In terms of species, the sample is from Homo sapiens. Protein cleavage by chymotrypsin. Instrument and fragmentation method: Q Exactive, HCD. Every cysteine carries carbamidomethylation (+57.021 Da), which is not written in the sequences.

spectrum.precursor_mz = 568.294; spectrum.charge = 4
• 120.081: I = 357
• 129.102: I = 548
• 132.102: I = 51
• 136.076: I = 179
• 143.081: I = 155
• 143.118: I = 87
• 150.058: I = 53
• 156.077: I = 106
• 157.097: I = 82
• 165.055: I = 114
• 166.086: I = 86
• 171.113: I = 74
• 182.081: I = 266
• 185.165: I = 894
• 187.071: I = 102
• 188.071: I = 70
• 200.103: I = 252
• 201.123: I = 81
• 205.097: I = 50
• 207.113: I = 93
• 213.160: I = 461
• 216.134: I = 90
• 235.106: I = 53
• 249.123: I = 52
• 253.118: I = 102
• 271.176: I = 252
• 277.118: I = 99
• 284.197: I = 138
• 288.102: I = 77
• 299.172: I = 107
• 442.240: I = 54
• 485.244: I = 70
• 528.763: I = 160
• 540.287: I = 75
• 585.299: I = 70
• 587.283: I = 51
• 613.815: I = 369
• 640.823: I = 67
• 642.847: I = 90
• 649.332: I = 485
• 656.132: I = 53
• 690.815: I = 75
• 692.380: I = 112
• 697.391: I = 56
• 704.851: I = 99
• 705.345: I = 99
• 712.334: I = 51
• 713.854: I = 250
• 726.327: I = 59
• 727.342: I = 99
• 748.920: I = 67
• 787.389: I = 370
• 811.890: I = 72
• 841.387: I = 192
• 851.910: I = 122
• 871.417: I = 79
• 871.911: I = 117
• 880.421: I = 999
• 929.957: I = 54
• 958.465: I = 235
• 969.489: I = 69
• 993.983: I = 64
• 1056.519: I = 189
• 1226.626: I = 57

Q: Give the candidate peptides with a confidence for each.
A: IVAAGVGEFEAGISKNGQTREH [0.99]

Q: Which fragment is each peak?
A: 120.081 (immonium F), 129.102 (internal GV-CO), 143.081 (internal AA), 143.118 (internal VA-CO), 156.077 (y1), 157.097 (internal GV), 171.113 (internal VA), 185.165 (a2), 187.071 (internal GE), 200.103 (internal AAG), 201.123 (internal IS), 213.160 (b2), 216.134 (internal SK), 249.123 (internal EF-CO), 277.118 (internal EF), 284.197 (b3), 299.172 (internal VAAG), 485.244 (y8++), 528.763 (y9++), 585.299 (y10++), 587.283 (y16+++), 613.815 (y11++), 640.823 (y12-NH3++), 649.332 (y12++), 697.391 (b8), 704.851 (y13-H2O++), 705.345 (y13-NH3++), 713.854 (y13++), 727.342 (y6), 787.389 (y14++), 841.387 (y7), 851.910 (y15++), 871.417 (y16-H2O++), 871.911 (y16-NH3++), 880.421 (y16++), 929.957 (y17++), 958.465 (y18++), 969.489 (y8), 993.983 (y19++), 1056.519 (y9), 1226.626 (y11)

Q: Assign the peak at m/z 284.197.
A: Assignment for m/z 284.197: b3, i.e. the first 3 residues (IVA), charge 1+.

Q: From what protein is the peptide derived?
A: Elongation factor 1-alpha 1 (EEF1A1, P68104), residues 115 to 136; it is shared, with other genes numbering 2.

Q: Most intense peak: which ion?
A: At m/z 880.421 the ion is y16++, which denotes the last 16 residues (GEFEAGISKNGQTREH), charge 2+.

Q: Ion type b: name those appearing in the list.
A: b2, b3 and b8.